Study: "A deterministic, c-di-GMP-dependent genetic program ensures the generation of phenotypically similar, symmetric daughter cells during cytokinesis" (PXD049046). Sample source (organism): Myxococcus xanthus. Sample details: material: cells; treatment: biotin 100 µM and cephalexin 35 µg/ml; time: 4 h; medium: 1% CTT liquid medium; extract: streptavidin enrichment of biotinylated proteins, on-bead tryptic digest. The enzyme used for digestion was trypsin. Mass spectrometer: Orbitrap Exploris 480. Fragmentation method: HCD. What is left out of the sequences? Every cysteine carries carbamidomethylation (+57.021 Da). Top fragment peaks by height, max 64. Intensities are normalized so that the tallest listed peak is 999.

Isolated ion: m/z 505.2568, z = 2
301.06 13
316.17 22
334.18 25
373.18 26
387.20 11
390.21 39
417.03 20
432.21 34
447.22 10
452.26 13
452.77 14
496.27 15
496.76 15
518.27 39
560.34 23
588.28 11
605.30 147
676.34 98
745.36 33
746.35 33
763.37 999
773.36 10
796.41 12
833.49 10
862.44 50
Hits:
  FVSASQSQR | 0.99
Formula: C42H68N14O15
Calculated monoisotopic mass: 1008.4989 Da
Precursor mass error: +0.2 ppm
Cleavages seen: 6 of 8
Assignments:
y3: 390.21
y4: 518.27
y5: 605.30
y6: 676.34
y7: 763.37
y8: 862.44
b3: 334.18
y3-NH3: 373.18
y5-NH3: 588.28
y7-H2O: 745.36
y7-NH3: 746.35
b3-H2O: 316.17
b4-H2O: 387.20